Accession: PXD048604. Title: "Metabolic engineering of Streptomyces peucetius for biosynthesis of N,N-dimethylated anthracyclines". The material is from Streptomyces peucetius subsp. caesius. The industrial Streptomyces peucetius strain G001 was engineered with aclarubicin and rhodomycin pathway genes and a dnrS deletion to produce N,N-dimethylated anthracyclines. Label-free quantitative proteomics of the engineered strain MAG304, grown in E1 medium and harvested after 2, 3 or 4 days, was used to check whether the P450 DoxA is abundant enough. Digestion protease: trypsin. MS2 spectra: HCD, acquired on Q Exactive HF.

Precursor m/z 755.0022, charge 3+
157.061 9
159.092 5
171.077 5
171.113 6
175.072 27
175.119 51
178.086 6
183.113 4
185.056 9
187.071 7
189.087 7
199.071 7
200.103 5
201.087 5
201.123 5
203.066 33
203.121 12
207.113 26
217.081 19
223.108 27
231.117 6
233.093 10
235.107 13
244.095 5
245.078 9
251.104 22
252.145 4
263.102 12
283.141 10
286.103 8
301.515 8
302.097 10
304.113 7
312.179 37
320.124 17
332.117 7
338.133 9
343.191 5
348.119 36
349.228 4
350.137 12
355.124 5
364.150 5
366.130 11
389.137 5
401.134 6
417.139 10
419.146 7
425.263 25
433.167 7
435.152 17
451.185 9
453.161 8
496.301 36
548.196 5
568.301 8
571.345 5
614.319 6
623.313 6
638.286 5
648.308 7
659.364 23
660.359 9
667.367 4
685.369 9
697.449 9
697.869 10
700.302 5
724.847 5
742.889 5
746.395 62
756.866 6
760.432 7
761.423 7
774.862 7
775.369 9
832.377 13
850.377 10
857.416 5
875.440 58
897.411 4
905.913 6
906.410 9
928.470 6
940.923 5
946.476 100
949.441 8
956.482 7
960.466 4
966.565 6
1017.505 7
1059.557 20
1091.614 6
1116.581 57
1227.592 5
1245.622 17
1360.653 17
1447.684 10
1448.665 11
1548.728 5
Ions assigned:
m/z 175.119: y1+ +R
m/z 312.179: y2+ +H
m/z 425.263: y3+ +L
m/z 496.301: y4+ +A
m/z 659.364: y5+ +Y
m/z 746.395: y6+ +S
m/z 875.440: y7+ +E
m/z 946.476: y8+ +A
m/z 1059.557: y9+ +L
m/z 1116.581: y10+ +G
m/z 1245.622: y11+ +E
m/z 623.313: y11++
m/z 1360.653: y12+ +D
m/z 1447.684: y13+ +S
m/z 1548.728: y14+ +T
m/z 774.862: y14++
m/z 832.377: y15++ +D
m/z 905.913: y16++ +F
m/z 949.441: y17++ +S
m/z 203.066: b2+ +DS
m/z 366.130: b3+ +Y
m/z 453.161: b4+ +S
m/z 928.470: y8-H2O+
m/z 897.411: y16-NH3++
m/z 940.923: y17-NH3++
m/z 185.056: b2-H2O+
m/z 348.119: b3-H2O+
m/z 435.152: b4-H2O+
m/z 175.072: a2+
m/z 338.133: a3+
m/z 171.077: internal TS-H2O
m/z 171.113: internal GL
m/z 187.071: internal EG
m/z 189.087: internal TS
m/z 199.071: internal DT-H2O
m/z 201.087: internal AE
m/z 207.113: internal SF-CO
m/z 217.081: internal DT
m/z 223.108: internal SY-CO
m/z 233.093: internal SY-H2O
m/z 235.107: internal SF
m/z 245.078: internal DE
m/z 251.104: internal SY
m/z 263.102: internal FD
m/z 286.103: internal DTS-H2O
m/z 302.097: internal DEG
m/z 304.113: internal DTS
m/z 350.137: internal SFD
m/z 364.150: internal FDT
m/z 451.185: internal SFDT
m/z 775.369: y14++ isotope
m/z 906.410: y16++ isotope
Proposed peptide: DSYSFDTSDEGLAESYALHR - 99%
Modifications: none | Formula: C97H139N25O38 | Theoretical neutral mass: 2261.9713 Da | Bond coverage: 18 of 19 | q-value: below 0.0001